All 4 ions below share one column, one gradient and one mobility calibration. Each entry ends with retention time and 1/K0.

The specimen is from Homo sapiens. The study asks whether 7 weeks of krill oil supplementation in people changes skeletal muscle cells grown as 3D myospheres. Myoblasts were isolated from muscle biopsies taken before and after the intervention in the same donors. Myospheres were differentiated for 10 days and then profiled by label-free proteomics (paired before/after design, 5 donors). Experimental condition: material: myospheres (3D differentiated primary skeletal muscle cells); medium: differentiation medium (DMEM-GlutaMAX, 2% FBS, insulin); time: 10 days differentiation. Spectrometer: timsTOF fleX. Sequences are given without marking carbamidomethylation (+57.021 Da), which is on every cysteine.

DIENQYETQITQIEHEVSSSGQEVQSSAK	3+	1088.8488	36.2	1.070
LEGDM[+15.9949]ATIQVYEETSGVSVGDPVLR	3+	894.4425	33.9	1.076
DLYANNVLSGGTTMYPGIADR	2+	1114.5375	34.1	1.203
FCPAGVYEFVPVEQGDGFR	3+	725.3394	36.8	0.957